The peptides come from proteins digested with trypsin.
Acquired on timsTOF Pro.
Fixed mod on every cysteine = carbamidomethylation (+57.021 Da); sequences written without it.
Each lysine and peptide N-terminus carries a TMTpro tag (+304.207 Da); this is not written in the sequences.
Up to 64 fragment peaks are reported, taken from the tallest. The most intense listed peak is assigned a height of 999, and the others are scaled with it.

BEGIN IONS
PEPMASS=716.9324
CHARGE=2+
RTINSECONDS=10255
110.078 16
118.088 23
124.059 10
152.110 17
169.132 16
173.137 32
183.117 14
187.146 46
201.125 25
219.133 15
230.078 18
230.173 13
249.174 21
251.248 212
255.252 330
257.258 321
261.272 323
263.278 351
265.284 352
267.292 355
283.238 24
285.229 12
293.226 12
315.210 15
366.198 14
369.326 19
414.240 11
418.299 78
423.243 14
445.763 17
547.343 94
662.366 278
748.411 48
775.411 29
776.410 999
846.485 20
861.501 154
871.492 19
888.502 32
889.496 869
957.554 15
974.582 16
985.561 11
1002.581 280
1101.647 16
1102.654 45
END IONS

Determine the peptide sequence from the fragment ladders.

The precursor, m/z 716.9324 with charge state 2+, has neutral mass 1431.850 Da.

The b-ion series, read from the N-terminus, with a start of 1.007 (one proton):
b1 418.299: +417.292 = L/I with the terminal +304.21
b2 547.343: +129.044 = E
b3 662.366: +115.023 = D
b4 776.410: +114.044 = N
b5 889.496: +113.086 = L/I
b6 1002.581: +113.085 = L/I
b7 1101.647: +99.066 = V
From the last b ion up to MH+ less water: 313.20 = residues left unassigned

Together the steps give LEDNLLV{313.20}, with each open stretch written as its mass. Read L as L or I.

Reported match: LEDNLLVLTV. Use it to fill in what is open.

313.20: LTV, 313.200 by calculation
Whole peptide: calculated 1431.851 Da, measured 1431.850.

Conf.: near certain
Labelled peaks: 118.088 y1 | 201.125 y2-H2O | 219.133 y2 | 230.078 DN internal | 418.299 b1 | 547.343 b2 | 662.366 b3 | 776.410 b4 | 861.501 a5 | 871.492 b5-H2O | 889.496 b5 | 974.582 a6 | 985.561 b6-NH3 | 1002.581 b6 | 1101.647 b7